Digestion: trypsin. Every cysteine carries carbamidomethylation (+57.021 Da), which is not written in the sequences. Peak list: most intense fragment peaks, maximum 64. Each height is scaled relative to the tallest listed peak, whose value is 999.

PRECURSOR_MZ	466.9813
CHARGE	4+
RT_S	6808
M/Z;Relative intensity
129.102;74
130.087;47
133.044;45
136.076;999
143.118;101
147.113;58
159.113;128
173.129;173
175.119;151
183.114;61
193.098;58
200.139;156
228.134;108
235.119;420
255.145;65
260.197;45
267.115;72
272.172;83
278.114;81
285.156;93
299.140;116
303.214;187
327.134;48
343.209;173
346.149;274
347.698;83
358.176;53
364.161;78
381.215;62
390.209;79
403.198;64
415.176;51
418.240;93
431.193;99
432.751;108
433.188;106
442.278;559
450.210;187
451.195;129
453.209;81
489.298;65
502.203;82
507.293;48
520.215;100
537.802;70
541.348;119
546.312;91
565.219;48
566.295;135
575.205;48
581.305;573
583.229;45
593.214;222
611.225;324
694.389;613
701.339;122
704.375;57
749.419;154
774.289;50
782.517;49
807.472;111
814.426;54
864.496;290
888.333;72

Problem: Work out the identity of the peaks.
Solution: {"y_1+ +K": 147.113, "y_2+ +R": 303.214, "y_3+ +D": 418.240, "y_4+ +Y": 581.305, "y_5+ +I": 694.389, "y_5++": 347.698, "y_6+ +I": 807.472, "y_7+ +G": 864.496, "y_7++": 432.751, "y_8++ +L": 489.298, "y_9++ +N": 546.312, "b_2+ +HP": 235.119, "b_3+ +E": 364.161, "b_4+ +S": 451.195, "b_5+ +C": 611.225, "b_6+ +Y": 774.289, "b_7+ +N": 888.333, "y_1-H2O+": 129.102, "y_1-NH3+": 130.087, "y_9-NH3++": 537.802, "b_3-H2O+": 346.149, "b_4-H2O+": 433.188, "b_5-H2O+": 593.214, "a_5+": 583.229, "int. NL-CO": 200.139, "int. NL": 228.134, "int. YN": 278.114, "int. NLG": 285.156, "C(cam) immonium": 133.044, "Y immonium": 136.076}

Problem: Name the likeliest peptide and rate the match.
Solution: HPESCYNLGIIYDRK
Confidence: 0.99
Also possible: none found

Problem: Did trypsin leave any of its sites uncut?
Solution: The enzyme failed to cut after R14, giving a count of 1.